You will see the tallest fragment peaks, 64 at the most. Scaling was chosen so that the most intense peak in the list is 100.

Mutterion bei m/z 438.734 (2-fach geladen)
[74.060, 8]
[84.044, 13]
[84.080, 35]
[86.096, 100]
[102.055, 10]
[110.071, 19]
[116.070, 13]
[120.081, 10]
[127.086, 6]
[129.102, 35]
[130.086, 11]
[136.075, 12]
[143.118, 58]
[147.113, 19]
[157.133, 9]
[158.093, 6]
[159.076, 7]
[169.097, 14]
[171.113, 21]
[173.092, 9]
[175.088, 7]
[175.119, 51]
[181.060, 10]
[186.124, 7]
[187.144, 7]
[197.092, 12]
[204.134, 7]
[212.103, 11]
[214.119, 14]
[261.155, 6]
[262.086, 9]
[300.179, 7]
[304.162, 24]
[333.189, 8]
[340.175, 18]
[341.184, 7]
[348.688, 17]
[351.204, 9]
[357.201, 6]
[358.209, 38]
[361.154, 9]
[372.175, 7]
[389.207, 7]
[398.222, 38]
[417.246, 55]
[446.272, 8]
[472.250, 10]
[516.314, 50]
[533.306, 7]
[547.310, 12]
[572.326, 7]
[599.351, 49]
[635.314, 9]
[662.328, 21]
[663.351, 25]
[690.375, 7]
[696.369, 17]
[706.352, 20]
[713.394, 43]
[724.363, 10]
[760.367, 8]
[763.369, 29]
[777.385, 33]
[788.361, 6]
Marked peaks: y1 (175.119); y2 (304.162); y3 (417.246); y4 (516.314); y5 (663.351); b2 (214.119); b3 (361.154); y1-NH3 (158.093); y5-CH4SO (599.351); y6-CH4SO (713.394); y6-NH3 (760.367); b2-NH3 (197.092); a2 (186.124); immonium E-H2O (84.044); immonium L/I (86.096); immonium E (102.055)
Match: VNM[Oxidation]VLER (99%)
PTMs: oxidation on M3
Matched intensity: 40%
Cleavages seen: 5 of 6
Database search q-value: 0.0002
Protein match: Aquarius, putative (TGME49_314410, S8G2P7)
Protein positions: 1307-1313
Taxon: Toxoplasma gondii
Residues the ladder does not order: V1-N2

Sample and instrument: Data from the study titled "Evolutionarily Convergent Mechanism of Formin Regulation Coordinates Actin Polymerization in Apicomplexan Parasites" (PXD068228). The analysed material came from Toxoplasma gondii ME49. The sample: strain: ME49; extract: in-gel tryptic digest. Digest: trypsin. For these measurements the instrument was Orbitrap Eclipse.